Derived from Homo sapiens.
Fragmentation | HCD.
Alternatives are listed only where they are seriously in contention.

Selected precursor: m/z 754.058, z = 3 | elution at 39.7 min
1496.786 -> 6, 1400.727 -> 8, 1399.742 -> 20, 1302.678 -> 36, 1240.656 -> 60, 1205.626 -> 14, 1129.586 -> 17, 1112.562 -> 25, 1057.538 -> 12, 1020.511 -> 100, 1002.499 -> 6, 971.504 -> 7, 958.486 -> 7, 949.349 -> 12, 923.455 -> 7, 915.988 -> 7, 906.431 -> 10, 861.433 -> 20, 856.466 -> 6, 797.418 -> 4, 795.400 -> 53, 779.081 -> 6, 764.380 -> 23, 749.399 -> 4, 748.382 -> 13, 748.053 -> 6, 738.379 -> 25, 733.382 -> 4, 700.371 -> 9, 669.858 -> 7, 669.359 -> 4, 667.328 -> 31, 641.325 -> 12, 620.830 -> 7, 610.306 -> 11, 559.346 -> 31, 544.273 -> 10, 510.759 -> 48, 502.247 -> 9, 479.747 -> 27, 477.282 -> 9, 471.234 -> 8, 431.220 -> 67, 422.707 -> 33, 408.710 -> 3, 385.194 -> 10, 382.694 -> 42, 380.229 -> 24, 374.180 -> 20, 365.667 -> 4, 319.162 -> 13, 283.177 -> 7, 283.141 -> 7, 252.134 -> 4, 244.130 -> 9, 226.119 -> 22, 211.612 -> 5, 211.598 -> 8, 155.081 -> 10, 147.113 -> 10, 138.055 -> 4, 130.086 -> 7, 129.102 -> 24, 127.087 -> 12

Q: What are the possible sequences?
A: GGNRPQGPPPPGKPQGPPPQGDK
Confidence: 99%
Not ruled out: nothing close

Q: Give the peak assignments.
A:
m/z 127.087: internal GP-CO
m/z 129.102: y(1)-H2O
m/z 130.086: y(1)-NH3
m/z 147.113: y(1)
m/z 155.081: internal GP
m/z 226.119: internal PQ
m/z 244.130: y(2)-H2O
m/z 252.134: internal GPP
m/z 283.141: internal PQG
m/z 283.177: internal PGK
m/z 319.162: y(3)
m/z 374.180: b(8)-NH3^2
m/z 380.229: internal PPGK
m/z 382.694: b(8)^2
m/z 385.194: b(4)
m/z 422.707: b(9)-NH3^2
m/z 431.220: b(9)^2
m/z 471.234: b(10)-NH3^2
m/z 477.282: internal PPPGK
m/z 479.747: b(10)^2
m/z 502.247: y(10)-NH3^2
m/z 510.759: y(10)^2
m/z 544.273: y(5)
m/z 610.306: b(6)
m/z 620.830: b(13)^2
m/z 641.325: y(6)
m/z 667.328: b(7)
m/z 669.359: b(14)^2
m/z 700.371: y(14)^2
m/z 733.382: b(15)^2
m/z 738.379: y(7)
m/z 748.053: prec-H2O^3
m/z 748.382: prec-NH3^3
m/z 764.380: b(8)
m/z 795.400: y(8)
m/z 797.418: y(16)^2
m/z 861.433: b(9)
m/z 906.431: y(9)-NH3
m/z 923.455: y(9)
m/z 958.486: b(10)
m/z 971.504: b(20)^2
m/z 1002.499: y(10)-H2O
m/z 1020.511: y(10)
m/z 1057.538: b(22)^2
m/z 1112.562: b(12)
m/z 1205.626: y(12)
m/z 1240.656: b(13)
m/z 1302.678: y(13)
m/z 1399.742: y(14)
m/z 1496.786: y(15)

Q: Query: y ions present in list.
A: y1, y3, y5, y6, y7, y8, y9, y10, y12, y13, y14, y15 and y16.

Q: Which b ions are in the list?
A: b4, b6, b7, b8, b9, b10, b12, b13, b14, b15, b20 and b22.

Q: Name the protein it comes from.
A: Basic salivary proline-rich protein 1 (PRB1, P04280), residues 247 to 269.